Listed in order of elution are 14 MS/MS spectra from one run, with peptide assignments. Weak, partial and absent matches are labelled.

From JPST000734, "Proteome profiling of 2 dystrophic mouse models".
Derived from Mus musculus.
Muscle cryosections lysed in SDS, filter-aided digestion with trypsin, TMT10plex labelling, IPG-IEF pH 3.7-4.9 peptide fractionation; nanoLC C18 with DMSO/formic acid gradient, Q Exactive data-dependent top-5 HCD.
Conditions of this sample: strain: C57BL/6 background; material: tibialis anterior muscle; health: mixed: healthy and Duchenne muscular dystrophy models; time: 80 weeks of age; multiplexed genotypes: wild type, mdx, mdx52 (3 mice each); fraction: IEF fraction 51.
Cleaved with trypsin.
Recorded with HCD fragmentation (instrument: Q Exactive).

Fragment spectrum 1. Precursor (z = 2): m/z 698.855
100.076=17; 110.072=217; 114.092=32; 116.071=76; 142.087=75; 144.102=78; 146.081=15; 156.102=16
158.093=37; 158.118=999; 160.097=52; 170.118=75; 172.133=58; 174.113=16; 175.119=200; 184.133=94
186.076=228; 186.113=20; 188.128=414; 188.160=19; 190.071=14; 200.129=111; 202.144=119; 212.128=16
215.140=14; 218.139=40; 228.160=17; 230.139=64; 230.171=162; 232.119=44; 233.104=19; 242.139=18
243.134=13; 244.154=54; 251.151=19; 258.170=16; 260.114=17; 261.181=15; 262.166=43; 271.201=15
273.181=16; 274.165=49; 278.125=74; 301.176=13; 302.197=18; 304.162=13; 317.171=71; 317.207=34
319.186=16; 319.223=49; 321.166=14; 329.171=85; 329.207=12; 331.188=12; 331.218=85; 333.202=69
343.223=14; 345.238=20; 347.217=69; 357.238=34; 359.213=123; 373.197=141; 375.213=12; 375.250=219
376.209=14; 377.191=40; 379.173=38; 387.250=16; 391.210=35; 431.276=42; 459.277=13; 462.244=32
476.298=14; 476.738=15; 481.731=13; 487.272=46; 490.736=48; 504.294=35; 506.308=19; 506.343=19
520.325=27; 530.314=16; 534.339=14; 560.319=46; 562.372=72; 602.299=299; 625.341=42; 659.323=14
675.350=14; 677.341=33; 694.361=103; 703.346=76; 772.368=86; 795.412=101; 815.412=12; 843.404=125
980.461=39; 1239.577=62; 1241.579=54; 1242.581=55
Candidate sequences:
1) [TMT6plex]-EQDTS[Dehydrated]AHLER (90%)
Modifications: a TMT 6/10/11-plex tag on the N-terminus and dehydration on S5 | Order not fixed by the main ion series: none
Peak assignments:
110.072  immonium H
158.093  y1-NH3
175.119  y1
230.171  tag ion
260.114  int. S[Dehydrated]AH-H2O
278.125  int. S[Dehydrated]AH
304.162  y2
331.218  a1
359.213  b1
379.173  int. TS[Dehydrated]AH
391.210  int. S[Dehydrated]AHL
459.277  a2
481.731  b7-H2O 2+
487.272  b2
490.736  b7 2+
602.299  b3
625.341  y5
675.350  a4
677.341  y6-NH3
694.361  y6
703.346  b4
772.368  b5
795.412  y7
815.412  a6
843.404  b6
980.461  b7

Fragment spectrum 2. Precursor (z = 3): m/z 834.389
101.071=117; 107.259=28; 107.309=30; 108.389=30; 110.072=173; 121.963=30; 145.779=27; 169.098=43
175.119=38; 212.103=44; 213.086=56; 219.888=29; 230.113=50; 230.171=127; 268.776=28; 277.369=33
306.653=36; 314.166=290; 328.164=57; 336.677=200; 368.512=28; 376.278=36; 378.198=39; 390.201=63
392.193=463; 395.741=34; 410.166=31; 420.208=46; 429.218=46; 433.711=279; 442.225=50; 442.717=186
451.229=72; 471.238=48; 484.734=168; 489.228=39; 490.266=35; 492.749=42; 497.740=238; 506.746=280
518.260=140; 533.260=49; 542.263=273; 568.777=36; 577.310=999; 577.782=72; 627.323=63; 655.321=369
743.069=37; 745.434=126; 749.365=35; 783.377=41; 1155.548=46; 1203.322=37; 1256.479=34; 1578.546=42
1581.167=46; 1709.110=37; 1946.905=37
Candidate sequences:
1) [TMT6plex]-C[Carbamidomethyl]QHQTQAAAPDGGEAGDPAFSR as its M+1 isotope (99%)
Modifications: a TMT 6/10/11-plex tag on the N-terminus and carbamidomethylation on C1 | Protein: Fibulin-7 (Fbln7, Q501P1) | Order not fixed by the main ion series: A9-A15, G16-D17, P18-S21
Peak assignments:
101.071  immonium Q
110.072  immonium H
169.098  int. AP
175.119  y1
212.103  int. QT-H2O
213.086  int. PD
230.113  int. QT
230.171  tag ion
328.164  b3 2+
390.201  b1
392.193  b4 2+
433.711  b5-H2O 2+
442.717  b5 2+
490.266  a2
497.740  b6-H2O 2+
506.746  b6 2+
518.260  b2
533.260  b7-H2O 2+
542.263  b7 2+
568.777  b8-H2O 2+
577.310  y5
577.782  b8 2+
627.323  a3
655.321  b3
749.365  y7
783.377  b4

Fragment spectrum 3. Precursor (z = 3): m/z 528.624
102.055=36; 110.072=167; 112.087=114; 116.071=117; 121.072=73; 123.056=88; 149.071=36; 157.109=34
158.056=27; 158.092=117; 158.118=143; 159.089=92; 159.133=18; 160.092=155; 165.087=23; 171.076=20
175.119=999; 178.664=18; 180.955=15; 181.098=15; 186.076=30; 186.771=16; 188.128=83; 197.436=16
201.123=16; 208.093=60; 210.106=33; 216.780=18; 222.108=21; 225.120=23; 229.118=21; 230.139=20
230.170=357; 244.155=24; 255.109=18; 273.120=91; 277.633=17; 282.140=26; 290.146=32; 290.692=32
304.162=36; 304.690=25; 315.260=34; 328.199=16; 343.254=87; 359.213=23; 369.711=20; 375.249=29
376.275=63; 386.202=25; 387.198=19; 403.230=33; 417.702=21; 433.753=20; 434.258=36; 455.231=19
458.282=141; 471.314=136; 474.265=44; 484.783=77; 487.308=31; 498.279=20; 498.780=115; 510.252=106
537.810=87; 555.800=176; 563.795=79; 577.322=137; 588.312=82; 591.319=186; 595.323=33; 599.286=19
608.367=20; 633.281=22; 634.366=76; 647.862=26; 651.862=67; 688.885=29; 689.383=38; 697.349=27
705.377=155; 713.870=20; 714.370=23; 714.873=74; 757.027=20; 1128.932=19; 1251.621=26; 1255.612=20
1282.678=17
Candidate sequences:
1) [TMT6plex]-EIK[TMT6plex]ENAVER, carrying a potassium ion in place of a proton (+37.956 Da) at an undetermined site (90%)
Protein: Coiled-coil domain-containing protein 83 (Ccdc83, Q9D4V3)
Peak assignments:
102.055  immonium E
112.087  immonium R-NH3
157.109  y1-H2O
158.092  y1-NH3
175.119  y1
230.170  tag ion
304.162  y2
386.202  y3-NH3
403.230  y3
434.258  b3 2+
474.265  y4
498.780  b4 2+
510.252  b2
537.810  y7 2+
555.800  b5 2+
588.312  y5
591.319  b6 2+
705.377  b8 2+

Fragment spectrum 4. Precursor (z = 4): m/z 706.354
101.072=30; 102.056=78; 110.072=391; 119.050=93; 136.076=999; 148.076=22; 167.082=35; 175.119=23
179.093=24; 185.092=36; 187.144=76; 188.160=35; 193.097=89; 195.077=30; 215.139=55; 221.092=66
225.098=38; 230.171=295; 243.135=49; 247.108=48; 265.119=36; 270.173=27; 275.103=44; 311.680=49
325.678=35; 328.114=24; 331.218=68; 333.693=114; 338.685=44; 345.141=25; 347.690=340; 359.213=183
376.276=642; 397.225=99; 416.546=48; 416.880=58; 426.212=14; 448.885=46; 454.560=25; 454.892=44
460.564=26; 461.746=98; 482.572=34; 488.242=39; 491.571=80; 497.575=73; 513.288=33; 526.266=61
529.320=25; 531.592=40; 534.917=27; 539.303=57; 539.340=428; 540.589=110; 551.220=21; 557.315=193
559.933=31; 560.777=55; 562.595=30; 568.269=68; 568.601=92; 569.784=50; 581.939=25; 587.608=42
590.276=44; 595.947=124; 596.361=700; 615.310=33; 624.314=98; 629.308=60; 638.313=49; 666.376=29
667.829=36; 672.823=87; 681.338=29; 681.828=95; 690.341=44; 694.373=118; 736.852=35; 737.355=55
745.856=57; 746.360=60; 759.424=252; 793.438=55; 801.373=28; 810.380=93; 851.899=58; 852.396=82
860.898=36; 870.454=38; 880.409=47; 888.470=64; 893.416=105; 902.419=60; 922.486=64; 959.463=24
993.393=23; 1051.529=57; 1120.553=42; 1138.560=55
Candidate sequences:
1) [TMT6plex]-EPTHVEESHSQQ[Deamidated]TTLEYGYK[TMT6plex] (70%)
2) [TMT6plex]-EPTHVEESHSQ[Deamidated]QTTLEYGYK[TMT6plex] (30%)
Positional isomers that this scan does not fully resolve.
Protein: Titin (Ttn, A2ASS6)
Peak assignments (best match):
101.072  immonium Q
102.056  immonium E
110.072  immonium H
136.076  immonium Y
187.144  int. TL-CO
193.097  int. YG-CO
215.139  int. TL
221.092  int. YG
225.098  int. SH
230.171  tag ion
243.135  int. LE
270.173  y2 2+
331.218  a1
338.685  b4-H2O 2+
345.141  int. SQQ[Deamidated]
347.690  b4 2+
359.213  b1
376.276  y1
397.225  b5 2+
454.892  b10 3+
461.746  b6 2+
497.575  b11 3+
526.266  b7 2+
529.320  a3
539.303  b3-H2O
539.340  y2
540.589  b12 3+
557.315  b3
560.777  b8-H2O 2+
569.784  b8 2+
596.361  y3
629.308  b9-H2O 2+
638.313  b9 2+
666.376  a4
672.823  b10-H2O 2+
681.828  b10 2+
694.373  b4
736.852  b11-H2O 2+
737.355  b11-H2O 2+ isotope
745.856  b11 2+
746.360  b11 2+ isotope
759.424  y4
793.438  b5
801.373  b12-H2O 2+
810.380  b12 2+
851.899  b13-H2O 2+
852.396  b13-NH3 2+
860.898  b13 2+
870.454  y5-H2O
888.470  y5
902.419  b14-H2O 2+
922.486  b6
959.463  b15-NH3 2+
1051.529  b7
1120.553  b8-H2O
1138.560  b8

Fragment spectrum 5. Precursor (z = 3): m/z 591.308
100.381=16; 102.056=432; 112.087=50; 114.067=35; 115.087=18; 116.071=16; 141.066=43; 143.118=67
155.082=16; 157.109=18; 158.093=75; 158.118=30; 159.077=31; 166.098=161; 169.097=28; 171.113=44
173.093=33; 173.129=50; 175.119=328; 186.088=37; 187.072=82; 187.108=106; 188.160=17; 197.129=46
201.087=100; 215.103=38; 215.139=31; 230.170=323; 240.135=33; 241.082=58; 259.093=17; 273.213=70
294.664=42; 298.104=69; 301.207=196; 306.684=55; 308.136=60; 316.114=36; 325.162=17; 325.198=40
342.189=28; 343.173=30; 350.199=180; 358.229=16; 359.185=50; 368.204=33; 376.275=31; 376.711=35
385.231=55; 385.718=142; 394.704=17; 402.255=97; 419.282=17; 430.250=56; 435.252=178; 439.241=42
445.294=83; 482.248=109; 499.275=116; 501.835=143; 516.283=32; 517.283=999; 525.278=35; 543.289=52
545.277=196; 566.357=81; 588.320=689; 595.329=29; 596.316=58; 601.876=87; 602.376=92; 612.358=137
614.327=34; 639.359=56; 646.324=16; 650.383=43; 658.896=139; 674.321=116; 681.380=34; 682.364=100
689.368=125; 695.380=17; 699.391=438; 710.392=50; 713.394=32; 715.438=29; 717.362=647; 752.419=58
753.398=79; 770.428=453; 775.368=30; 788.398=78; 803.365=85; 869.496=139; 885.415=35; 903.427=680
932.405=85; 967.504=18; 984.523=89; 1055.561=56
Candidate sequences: no reliable match

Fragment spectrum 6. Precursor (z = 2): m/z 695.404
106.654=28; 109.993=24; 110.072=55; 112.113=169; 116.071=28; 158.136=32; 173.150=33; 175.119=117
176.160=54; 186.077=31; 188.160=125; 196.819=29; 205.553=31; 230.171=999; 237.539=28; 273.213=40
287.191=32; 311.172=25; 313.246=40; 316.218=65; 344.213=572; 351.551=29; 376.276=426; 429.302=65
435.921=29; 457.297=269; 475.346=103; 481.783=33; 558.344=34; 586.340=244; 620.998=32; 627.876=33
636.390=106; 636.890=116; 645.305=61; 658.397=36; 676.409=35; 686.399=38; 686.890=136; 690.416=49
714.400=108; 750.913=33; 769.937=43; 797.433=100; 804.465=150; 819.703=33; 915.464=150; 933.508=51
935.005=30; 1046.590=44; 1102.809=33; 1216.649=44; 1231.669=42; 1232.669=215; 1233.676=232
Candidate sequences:
1) [TMT6plex]-NLEEAK[Succinyl]K[TMT6plex] (90%)
Modifications: a TMT 6/10/11-plex tag on the N-terminus, succinylation on K6 and a TMT 6/10/11-plex tag on K7 | Protein: Asparagine--tRNA ligase, cytoplasmic (Nars1, Q8BP47) | Order not fixed by the main ion series: E4-K6
Peak assignments:
230.171  tag ion
316.218  a1
344.213  b1
376.276  y1
429.302  a2
457.297  b2
558.344  a3
586.340  b3
658.397  y3-NH3
686.399  prec-H2O 2+
686.890  prec-NH3 2+
804.465  y4
933.508  y5
1046.590  y6

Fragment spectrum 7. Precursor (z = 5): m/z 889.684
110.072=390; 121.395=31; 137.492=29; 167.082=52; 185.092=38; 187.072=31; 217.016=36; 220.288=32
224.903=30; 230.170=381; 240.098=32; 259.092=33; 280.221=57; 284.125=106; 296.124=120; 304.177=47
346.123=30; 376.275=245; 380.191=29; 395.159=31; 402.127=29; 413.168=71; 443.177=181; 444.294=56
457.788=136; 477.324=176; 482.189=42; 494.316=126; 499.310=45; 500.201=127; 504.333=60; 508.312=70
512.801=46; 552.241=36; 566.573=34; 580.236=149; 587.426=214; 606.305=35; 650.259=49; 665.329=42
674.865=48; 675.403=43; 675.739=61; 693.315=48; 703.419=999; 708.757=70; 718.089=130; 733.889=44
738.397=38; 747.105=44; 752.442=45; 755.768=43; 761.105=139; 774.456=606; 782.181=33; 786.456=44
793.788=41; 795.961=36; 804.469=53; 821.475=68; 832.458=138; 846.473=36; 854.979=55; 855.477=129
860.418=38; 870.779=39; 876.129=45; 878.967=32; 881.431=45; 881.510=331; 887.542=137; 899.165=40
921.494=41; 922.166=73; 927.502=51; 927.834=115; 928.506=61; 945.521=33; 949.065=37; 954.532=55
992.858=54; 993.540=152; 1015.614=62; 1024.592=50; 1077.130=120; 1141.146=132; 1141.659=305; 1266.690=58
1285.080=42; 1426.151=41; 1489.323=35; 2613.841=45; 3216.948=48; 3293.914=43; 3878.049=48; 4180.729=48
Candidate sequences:
1) [TMT6plex]-K[TMT6plex]PTETPPVK[TMT6plex]ETQQEPGEESPVPSEEHLAPETK[TMT6plex] as its M+2 isotope (80%)
2) [TMT6plex]-K[TMT6plex]PTETPPVK[TMT6plex]ETQQ[Deamidated]EPGEESPVPSEEHLAPETK[TMT6plex] as its M+1 isotope (5%)
3) [TMT6plex]-K[TMT6plex]PTETPPVK[TMT6plex]ETQ[Deamidated]QEPGEESPVPSEEHLAPETK[TMT6plex] as its M+1 isotope (5%)
The 1 Da shift has two readings: isotope or deamidation.
Protein: Transforming acidic coiled-coil-containing protein 2 (Tacc2, Q9JJG0)
Peak assignments (best match):
110.072  immonium H
167.082  int. SP-H2O
185.092  int. SP
187.072  int. GE
230.170  tag ion
259.092  int. EE
284.125  int. EPG
346.123  int. EES
376.275  y1
380.191  int. EHL
413.168  int. EPGE
443.177  int. EESP
457.788  b4 2+
477.324  y2
499.310  b5-H2O 2+
500.201  int. PGEES
508.312  b5 2+
512.801  y7 2+
580.236  int. PSEEH
587.426  b1
675.403  b12 3+
675.739  b12 3+ isotope
693.315  int. PSEEHL
703.419  y4
718.089  b13 3+
733.889  y11 2+
761.105  b14 3+
774.456  y5
855.477  b17 3+
887.542  y6
927.502  b19 3+
927.834  b19 3+ isotope
1015.614  b5
1024.592  y7
1141.146  b14 2+

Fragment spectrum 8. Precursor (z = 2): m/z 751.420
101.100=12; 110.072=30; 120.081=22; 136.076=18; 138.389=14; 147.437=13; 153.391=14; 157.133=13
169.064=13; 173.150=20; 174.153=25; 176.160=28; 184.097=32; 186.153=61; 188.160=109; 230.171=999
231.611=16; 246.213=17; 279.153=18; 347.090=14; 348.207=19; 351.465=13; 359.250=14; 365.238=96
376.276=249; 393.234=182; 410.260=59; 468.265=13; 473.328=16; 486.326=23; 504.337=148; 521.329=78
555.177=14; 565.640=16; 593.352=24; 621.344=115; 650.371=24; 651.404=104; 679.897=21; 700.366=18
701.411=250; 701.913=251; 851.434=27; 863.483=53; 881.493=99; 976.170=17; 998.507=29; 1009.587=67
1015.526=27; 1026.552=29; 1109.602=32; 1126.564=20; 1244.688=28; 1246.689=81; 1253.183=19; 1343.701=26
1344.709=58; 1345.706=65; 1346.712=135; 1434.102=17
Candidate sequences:
1) [TMT6plex]-YK[Succinyl]ETFQK[TMT6plex] (90%)
Modifications: a TMT 6/10/11-plex tag on the N-terminus, succinylation on K2 and a TMT 6/10/11-plex tag on K7 | Protein: Nebulin (Neb, A0A571BF58) | Order not fixed by the main ion series: E3-T4
Peak assignments:
120.081  immonium F
136.076  immonium Y
230.171  tag ion
359.250  y1-NH3
365.238  a1
376.276  y1
393.234  b1
486.326  y2-H2O
504.337  y2
593.352  a2
621.344  b2
651.404  y3
851.434  b4
863.483  y5-H2O
881.493  y5
998.507  b5
1109.602  y6
1126.564  b6

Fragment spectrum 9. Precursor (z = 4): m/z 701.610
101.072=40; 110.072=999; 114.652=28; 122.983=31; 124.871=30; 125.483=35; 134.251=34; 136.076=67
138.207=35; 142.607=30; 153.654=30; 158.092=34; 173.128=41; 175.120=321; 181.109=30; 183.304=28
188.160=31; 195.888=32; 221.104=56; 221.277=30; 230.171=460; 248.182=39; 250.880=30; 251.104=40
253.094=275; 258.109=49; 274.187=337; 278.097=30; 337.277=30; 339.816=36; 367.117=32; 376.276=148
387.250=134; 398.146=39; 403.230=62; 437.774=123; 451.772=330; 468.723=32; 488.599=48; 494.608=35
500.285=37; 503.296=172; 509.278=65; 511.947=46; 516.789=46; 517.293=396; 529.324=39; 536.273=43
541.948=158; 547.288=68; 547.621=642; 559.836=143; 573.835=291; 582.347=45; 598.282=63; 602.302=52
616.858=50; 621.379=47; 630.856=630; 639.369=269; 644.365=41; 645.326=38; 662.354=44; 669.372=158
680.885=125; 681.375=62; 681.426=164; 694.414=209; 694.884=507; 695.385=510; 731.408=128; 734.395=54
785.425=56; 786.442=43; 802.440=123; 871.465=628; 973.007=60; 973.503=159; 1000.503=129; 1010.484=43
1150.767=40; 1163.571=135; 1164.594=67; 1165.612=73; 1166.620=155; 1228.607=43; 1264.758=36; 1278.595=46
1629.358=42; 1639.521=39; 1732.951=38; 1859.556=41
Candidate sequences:
1) [TMT6plex]-GK[TMT6plex]EEMLNQHDYES[Dehydrated]ASLQEVR (90%)
Modifications: a TMT 6/10/11-plex tag on the N-terminus, a TMT 6/10/11-plex tag on K2 and dehydration on S13 | Protein: Alpha-actinin-3 (Actn3, O88990) | Order not fixed by the main ion series: G1-E3, S15-Q17
Peak assignments:
101.072  immonium Q
110.072  immonium H
136.076  immonium Y
158.092  y1-NH3
175.120  y1
230.171  tag ion
253.094  int. HD
258.109  int. QE
274.187  y2
387.250  b3 2+
403.230  y3
451.772  b4 2+
509.278  b9 3+
517.293  b5 2+
547.621  b10 3+
573.835  b6 2+
630.856  b7 2+
694.884  b8 2+
695.385  b8 2+ isotope
731.408  y6
802.440  y7
871.465  y8
1000.503  y9
1163.571  y10
1278.595  y11

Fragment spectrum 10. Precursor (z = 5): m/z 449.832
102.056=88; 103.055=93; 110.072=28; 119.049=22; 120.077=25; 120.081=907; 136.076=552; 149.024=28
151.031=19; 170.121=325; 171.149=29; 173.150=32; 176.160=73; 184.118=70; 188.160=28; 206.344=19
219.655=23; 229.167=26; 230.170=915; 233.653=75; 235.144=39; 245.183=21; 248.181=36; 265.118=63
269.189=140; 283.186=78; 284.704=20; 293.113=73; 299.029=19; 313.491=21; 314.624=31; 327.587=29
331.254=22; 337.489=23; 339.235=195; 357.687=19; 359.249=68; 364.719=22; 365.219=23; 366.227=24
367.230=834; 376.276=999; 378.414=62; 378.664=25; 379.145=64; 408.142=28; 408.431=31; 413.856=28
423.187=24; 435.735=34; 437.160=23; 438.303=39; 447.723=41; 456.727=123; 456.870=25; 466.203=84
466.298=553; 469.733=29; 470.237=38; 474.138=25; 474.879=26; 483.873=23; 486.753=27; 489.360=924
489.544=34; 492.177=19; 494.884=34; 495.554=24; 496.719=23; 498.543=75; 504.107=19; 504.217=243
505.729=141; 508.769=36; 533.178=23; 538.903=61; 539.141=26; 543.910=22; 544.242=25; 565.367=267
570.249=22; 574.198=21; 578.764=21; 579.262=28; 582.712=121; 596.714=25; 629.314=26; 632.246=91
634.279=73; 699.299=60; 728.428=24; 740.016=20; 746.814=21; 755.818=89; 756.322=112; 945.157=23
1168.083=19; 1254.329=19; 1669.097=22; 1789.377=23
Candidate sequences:
1) [TMT6plex]-HVVYEDEQENFVLK[TMT6plex] with a calcium ion in place of two protons (+37.947 Da) (unlocalised) (90%)
Protein: Obscurin (Obscn, A2AAJ9)
Peak assignments:
102.056  immonium E
110.072  immonium H
120.081  immonium F
136.076  immonium Y
184.118  b1 2+
230.170  tag ion
233.653  b2 2+
245.183  y2 2+
283.186  b3 2+
339.235  a1
359.249  y1-NH3
364.719  b4 2+
367.230  b1
376.276  y1
438.303  a2
466.298  b2
489.360  y2
496.719  b6-H2O 2+
505.729  b6 2+
565.367  b3
570.249  b7 2+
634.279  b8 2+
728.428  b4
746.814  b10-H2O 2+
755.818  b10 2+
756.322  b10 2+ isotope

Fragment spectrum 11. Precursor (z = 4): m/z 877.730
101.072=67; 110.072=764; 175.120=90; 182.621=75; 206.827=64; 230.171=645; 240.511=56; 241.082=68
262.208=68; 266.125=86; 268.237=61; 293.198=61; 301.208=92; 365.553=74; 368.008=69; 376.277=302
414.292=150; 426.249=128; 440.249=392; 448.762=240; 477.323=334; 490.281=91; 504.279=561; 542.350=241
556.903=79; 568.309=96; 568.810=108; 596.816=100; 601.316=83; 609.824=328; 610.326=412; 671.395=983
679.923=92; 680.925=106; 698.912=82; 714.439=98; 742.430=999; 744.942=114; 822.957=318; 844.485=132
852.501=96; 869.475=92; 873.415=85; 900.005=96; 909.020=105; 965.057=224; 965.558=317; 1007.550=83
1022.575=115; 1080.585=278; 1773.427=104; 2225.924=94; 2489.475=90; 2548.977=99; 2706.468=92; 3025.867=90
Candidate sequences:
1) [TMT6plex]-ALQEAHQQTLDDLQAEED[Dehydrated]K[TMT6plex]VNTLTK[TMT6plex] (70%)
2) [TMT6plex]-ALQEAHQQTLDDLQAEEDK[TMT6plex]VNT[Dehydrated]LTK[TMT6plex] (15%)
Positional isomers that this scan does not fully resolve.
Peak assignments (best match):
101.072  immonium Q
110.072  immonium H
230.171  tag ion
266.125  int. HQ
301.208  b1
376.277  y1
414.292  b2
440.249  b6 2+
477.323  y2
504.279  b7 2+
542.350  b3
568.309  b8 2+
568.810  b8 2+ isotope
609.824  b9-H2O 2+
610.326  b9-H2O 2+ isotope
671.395  b4
679.923  y8 2+
714.439  a5
742.430  b5
844.485  y11 2+
900.005  y12-NH3 2+
965.057  y13 2+
965.558  y13 2+ isotope
1007.550  b7
1022.575  y14 2+

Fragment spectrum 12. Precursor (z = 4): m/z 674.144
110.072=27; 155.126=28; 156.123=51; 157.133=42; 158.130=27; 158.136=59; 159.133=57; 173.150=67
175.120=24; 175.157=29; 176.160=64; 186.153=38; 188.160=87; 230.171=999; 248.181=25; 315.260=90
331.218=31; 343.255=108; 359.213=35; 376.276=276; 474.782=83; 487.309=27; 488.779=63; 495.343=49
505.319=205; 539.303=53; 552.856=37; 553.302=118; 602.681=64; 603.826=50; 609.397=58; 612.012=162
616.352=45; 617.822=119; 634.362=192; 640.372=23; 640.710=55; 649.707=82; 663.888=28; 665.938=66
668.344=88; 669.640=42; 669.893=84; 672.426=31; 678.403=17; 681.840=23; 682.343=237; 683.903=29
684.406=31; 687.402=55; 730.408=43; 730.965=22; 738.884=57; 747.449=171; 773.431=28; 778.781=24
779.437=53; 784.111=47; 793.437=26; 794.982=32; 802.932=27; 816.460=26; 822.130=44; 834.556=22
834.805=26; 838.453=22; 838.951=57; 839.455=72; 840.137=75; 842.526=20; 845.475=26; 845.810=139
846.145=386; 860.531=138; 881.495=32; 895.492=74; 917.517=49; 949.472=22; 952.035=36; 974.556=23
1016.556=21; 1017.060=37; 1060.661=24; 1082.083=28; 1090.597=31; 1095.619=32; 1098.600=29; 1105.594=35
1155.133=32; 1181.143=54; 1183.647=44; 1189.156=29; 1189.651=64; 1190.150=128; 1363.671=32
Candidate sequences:
1) [TMT6plex]-ED[Dehydrated]K[TMT6plex]YEEEIK[TMT6plex]LLEEK[TMT6plex] (85%)
Modifications: a TMT 6/10/11-plex tag on the N-terminus, dehydration on D2, a TMT 6/10/11-plex tag on K3, a TMT 6/10/11-plex tag on K9 and a TMT 6/10/11-plex tag on K14 | Protein: Tropomyosin beta chain (Tpm2, P58774) | Order not fixed by the main ion series: D2-Y4
Peak assignments:
230.171  tag ion
331.218  a1
359.213  b1
376.276  y1
487.309  y8 3+
488.779  b4 2+
505.319  y2
553.302  b5 2+
609.397  y6 2+
612.012  b9 3+
616.352  y3-H2O
617.822  b6 2+
634.362  y3
649.707  b10 3+
665.938  y7 2+
669.640  prec-H2O 4+
669.893  prec-H2O 4+ isotope
682.343  b7 2+
687.402  b11 3+
738.884  b8 2+
747.449  y4
773.431  b13 3+
794.982  y9 2+
842.526  y5-H2O
860.531  y5
917.517  b9 2+
1105.594  b5
1363.671  b7

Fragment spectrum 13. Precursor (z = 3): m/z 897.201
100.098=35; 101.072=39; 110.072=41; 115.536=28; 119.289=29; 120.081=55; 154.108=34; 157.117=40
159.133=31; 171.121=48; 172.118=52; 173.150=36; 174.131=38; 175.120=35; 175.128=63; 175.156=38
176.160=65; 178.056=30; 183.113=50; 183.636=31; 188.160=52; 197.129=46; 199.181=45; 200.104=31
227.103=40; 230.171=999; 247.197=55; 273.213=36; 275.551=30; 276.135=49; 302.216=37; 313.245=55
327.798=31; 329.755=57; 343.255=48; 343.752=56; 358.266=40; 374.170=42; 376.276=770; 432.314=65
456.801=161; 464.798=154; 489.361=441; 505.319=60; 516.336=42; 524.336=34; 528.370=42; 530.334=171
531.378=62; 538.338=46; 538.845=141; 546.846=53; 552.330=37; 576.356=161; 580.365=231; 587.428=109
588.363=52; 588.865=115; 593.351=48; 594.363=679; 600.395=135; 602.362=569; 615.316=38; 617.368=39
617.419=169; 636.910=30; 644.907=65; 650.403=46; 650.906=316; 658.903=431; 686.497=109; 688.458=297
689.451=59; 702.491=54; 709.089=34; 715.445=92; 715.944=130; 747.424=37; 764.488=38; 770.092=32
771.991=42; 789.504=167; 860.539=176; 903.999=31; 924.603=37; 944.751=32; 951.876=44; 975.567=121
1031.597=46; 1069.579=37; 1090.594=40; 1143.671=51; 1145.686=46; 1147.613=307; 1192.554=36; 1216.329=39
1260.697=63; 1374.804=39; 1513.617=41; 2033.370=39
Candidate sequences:
1) [TMT6plex]-K[TMT6plex]VP[Oxidation]EFQLLIGDDATAQLK[TMT6plex] (60%)
Peak assignments:
101.072  immonium Q
120.081  immonium F
200.104  int. AQ
230.171  tag ion
276.135  int. FQ
343.752  b2 2+
358.266  y1-H2O
376.276  y1
464.798  b4 2+
489.361  y2
587.428  b1
593.351  b6-H2O 2+
600.395  y3-NH3
602.362  b6 2+
617.419  y3
658.903  b7 2+
686.497  b2
688.458  y4
715.445  b8 2+
715.944  b8 2+ isotope
771.991  b9 2+
789.504  y5
860.539  y6
975.567  y7
1090.594  y8
1147.613  y9
1260.697  y10

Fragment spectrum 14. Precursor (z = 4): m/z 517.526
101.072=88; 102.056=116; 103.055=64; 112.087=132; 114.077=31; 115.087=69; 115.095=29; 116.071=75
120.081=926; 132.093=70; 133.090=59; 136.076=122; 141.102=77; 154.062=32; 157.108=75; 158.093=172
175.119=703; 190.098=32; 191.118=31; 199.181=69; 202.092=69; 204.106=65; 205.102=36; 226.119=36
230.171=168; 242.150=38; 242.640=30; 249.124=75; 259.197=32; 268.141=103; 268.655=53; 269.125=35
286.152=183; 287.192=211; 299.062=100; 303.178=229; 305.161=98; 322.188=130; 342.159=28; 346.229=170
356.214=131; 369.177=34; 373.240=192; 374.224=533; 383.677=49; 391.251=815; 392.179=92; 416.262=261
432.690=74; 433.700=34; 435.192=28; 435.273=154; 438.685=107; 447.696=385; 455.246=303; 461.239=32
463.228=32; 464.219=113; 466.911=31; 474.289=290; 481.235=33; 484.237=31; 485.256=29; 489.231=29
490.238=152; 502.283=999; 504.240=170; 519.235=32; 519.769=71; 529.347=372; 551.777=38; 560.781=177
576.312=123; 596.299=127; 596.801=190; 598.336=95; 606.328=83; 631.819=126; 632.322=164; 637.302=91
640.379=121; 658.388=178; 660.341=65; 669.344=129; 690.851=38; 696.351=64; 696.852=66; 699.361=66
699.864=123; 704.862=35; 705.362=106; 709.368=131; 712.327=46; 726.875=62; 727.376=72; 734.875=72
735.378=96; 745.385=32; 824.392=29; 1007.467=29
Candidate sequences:
1) [TMT6plex]-GSQPAGELLAAFELIQR, carrying a calcium ion in place of two protons (+37.947 Da) at an undetermined site (90%)
Protein: Dysferlin (Dysf, Q9ESD7)
Peak assignments:
101.072  immonium Q
102.056  immonium E
112.087  immonium R-NH3
120.081  immonium F
157.108  y1-H2O
158.093  y1-NH3
175.119  y1
226.119  int. QP
230.171  tag ion
242.150  int. IQ
259.197  a1
286.152  y2-NH3
287.192  b1
303.178  y2
346.229  a2
356.214  b2-H2O
374.224  b2
416.262  y3
461.239  int. AFEL
474.289  a3
485.256  b3-NH3
502.283  b3
529.347  y4
640.379  y5-H2O
658.388  y5
690.851  y12-NH3 2+
699.361  y12 2+
734.875  y13 2+
735.378  y13 2+ isotope
1007.467  b8